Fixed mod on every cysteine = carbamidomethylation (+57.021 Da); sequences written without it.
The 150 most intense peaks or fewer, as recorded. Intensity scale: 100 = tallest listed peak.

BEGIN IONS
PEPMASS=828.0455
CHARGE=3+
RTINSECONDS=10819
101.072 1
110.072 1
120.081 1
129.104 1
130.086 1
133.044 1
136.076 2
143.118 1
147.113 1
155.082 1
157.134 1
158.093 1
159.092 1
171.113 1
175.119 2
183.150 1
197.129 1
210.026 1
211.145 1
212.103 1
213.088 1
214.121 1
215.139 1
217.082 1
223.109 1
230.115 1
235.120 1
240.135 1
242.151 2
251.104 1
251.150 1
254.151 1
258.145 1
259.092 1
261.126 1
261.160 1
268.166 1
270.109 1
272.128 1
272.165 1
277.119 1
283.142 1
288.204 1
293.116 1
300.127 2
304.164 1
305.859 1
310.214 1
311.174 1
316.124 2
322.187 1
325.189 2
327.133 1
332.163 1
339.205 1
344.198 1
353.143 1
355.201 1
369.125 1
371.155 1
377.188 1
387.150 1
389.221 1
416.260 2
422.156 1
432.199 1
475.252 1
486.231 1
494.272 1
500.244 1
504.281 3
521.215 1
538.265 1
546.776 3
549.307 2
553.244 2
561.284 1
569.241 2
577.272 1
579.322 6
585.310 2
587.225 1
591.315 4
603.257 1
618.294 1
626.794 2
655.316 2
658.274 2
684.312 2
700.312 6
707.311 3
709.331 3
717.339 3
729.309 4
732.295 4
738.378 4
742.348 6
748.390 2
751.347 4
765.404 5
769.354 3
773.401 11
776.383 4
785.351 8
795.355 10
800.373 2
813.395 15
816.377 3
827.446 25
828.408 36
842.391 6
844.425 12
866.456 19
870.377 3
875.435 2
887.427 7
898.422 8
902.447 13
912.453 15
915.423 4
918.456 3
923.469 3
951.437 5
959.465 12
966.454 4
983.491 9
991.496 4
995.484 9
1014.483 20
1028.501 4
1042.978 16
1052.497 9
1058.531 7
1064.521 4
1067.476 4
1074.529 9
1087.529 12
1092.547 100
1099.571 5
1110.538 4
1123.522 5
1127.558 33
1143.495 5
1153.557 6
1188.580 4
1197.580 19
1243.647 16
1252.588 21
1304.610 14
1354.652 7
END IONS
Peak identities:
a2: 101.072
immonium C(cam): 133.044
immonium Y: 136.076
y1-17: 158.093
immonium W: 159.092
y1: 175.119
y2: 288.204
int(GDVD): 387.150
y3: 416.260
y8-17^2: 538.265
y8^2: 546.776
y4: 579.322
b6: 587.225
y9^2: 626.794
b7: 658.274
b8: 729.309
y5-17: 748.390
y5: 765.404
b9: 842.391
y6: 866.456
y7: 995.484
y8-18: 1074.529
y8: 1092.547
y9: 1252.588
Proposed peptide: AGDVDEAALSETACPETWYQLR 99%
Modified residues: only the fixed ones; Share of listed intensity explained: 28%; Bonds covered: 13 of 21; Organism: Toxoplasma gondii; Precursor neutral mass: 2481.115 Da

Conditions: Organisms in this study: Homo sapiens and Toxoplasma gondii RH. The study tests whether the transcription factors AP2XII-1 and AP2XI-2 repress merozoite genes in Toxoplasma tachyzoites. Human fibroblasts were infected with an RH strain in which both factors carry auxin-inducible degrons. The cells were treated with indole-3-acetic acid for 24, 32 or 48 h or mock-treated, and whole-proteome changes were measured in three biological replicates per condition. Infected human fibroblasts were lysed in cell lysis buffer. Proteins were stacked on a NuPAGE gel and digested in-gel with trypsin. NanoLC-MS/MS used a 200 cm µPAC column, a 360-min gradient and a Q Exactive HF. Experimental condition: strain: RH AP2XII-1 mAID / AP2XI-2 mAID; material: infected human foreskin fibroblast cells; genotype: AP2XII-1 and AP2XI-2 conditional double knockdown (auxin-inducible degron); treatment: indole-3-acetic acid (AP2 depletion); time: 48 h; medium: DMEM with 10% fetal bovine serum. Enzyme used for proteolysis: trypsin. Instrument = Q Exactive HF.